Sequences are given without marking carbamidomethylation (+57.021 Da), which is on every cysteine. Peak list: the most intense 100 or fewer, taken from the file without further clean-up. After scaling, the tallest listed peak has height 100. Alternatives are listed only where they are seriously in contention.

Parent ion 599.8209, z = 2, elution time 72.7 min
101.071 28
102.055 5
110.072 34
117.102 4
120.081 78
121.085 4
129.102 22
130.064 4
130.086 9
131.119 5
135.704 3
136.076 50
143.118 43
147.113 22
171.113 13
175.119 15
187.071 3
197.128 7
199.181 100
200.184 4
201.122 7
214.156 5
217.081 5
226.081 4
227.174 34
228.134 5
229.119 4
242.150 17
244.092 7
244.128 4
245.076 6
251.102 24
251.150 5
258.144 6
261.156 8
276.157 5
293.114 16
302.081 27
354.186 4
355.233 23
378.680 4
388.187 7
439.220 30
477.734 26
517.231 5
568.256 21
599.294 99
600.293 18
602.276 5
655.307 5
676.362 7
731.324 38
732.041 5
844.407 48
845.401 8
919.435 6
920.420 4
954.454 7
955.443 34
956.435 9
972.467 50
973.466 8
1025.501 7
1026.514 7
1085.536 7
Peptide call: LLQLYEYEK
Reliability: firm, 99%
Next best: -
Mods: none; Precursor mass error: -0.7 ppm; Matched intensity: 54%; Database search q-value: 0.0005; Order not fixed by the main ion series: none
Ions assigned:
147.113: y(1)
276.157: y(2)
439.220: y(3)
568.256: y(4)
731.324: y(5)
844.407: y(6)
972.467: y(7)
1085.536: y(8)
227.174: b(2)
355.233: b(3)
129.102: y(1)-H2O
130.086: y(1)-NH3
258.144: y(2)-H2O
954.454: y(7)-H2O
955.443: y(7)-NH3
477.734: y(7)-H2O++
199.181: a(2)
214.156: int(LQ-CO)
242.150: int(LQ)
293.114: int(YE)
101.071: immonium Q
102.055: immonium E
136.076: immonium Y
200.184: a(2) 13C
973.466: y(7) 13C

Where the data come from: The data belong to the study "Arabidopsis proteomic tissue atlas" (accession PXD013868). The origin of the sample is Arabidopsis thaliana. Digestion was done with trypsin. Note that the data were acquired on Q Exactive HF with HCD fragmentation.